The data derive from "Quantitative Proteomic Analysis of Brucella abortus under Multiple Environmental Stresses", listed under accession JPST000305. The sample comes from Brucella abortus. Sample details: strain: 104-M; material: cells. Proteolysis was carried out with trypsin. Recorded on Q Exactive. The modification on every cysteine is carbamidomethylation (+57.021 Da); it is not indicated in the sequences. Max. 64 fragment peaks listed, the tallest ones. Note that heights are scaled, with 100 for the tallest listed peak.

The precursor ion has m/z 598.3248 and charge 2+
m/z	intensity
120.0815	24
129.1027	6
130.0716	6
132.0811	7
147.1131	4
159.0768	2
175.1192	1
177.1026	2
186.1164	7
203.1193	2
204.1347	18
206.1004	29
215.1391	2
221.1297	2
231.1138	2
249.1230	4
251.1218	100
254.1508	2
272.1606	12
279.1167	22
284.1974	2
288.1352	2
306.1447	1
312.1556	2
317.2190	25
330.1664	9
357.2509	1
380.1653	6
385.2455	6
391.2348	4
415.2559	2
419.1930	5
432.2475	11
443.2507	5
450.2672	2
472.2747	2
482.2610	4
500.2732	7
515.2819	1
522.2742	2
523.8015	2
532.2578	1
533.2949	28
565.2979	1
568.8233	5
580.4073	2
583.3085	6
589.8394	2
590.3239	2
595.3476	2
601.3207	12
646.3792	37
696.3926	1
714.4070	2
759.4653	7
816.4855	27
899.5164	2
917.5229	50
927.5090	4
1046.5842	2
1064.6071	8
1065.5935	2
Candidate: MFTGIITDIGK
Chance of being right: 99%
Modified residues: none
Molecular formula: C54H90N12O16S
Theoretical neutral mass: 1194.6318 Da
Intensity explained: 69%
Backbone bonds with an ion: 10 of 10
Taxon: Brucella abortus
Residues the ladder does not order: none
Peak annotations: {"y1 +K": 147.1131, "y2 +G": 204.1347, "y3 +I": 317.2190, "y4 +D": 432.2475, "y5 +T": 533.2949, "y6 +I": 646.3792, "y7 +I": 759.4653, "y8 +G": 816.4855, "y10 +FT": 1064.6071, "b2 +MF": 279.1167, "b3 +T": 380.1653, "y1-H2O": 129.1027, "y5-H2O": 515.2819, "y9-H2O": 899.5164, "y9-H2O²⁺": 450.2672, "y10-H2O": 1046.5842, "y10-H2O²⁺": 523.8015, "b5-H2O": 532.2578, "a2": 251.1218, "internal TG": 159.0768, "internal IT": 215.1391, "internal FT-CO": 221.1297, "internal FT-H2O": 231.1138, "internal FT": 249.1230, "internal TGI-H2O": 254.1508, "internal TGI": 272.1606, "internal GII": 284.1974, "internal FTG-H2O": 288.1352, "internal FTG": 306.1447, "internal ITD-H2O": 312.1556, "internal ITD": 330.1664, "internal TGII": 385.2455, "internal IITD": 443.2507, "Imm-F": 120.0815}